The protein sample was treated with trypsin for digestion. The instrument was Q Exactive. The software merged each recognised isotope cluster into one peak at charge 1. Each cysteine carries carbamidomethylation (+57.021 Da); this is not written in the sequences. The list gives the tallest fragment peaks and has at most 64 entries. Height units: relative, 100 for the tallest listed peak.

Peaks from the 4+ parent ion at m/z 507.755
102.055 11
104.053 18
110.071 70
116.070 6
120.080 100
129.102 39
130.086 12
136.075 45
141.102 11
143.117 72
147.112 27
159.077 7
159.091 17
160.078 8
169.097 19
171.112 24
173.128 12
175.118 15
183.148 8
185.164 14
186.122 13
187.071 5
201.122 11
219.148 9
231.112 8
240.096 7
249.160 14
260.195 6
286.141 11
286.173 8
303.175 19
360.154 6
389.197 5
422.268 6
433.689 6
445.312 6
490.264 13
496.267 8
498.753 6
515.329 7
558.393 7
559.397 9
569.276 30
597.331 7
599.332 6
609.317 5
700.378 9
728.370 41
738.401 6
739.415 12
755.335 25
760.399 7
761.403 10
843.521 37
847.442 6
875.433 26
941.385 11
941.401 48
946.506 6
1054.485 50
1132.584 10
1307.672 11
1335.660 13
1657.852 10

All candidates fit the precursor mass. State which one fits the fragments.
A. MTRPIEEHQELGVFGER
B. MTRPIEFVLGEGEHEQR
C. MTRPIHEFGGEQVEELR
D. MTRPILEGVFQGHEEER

Answer: B
Matched b and y ion counts: 4 for A, 10 for B, 3 for C and 3 for D.

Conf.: confident
Peak assignments: imm(E) 102.055 | imm(M) 104.053 | imm(H) 110.071 | imm(F) 120.080 | internal-LG-CO 143.117 | internal-GE-CO 159.077 | internal-LG 171.112 | y1 175.118 | internal-GE 187.071 | y2 303.175 | b3 389.197 | y7-H2O 2+ 433.689 | y4 569.276 | b5 599.332 | a6 700.378 | b6 728.370 | y6 755.335 | a7 847.442 | b7 875.433 | y8 941.401 | y9 1054.485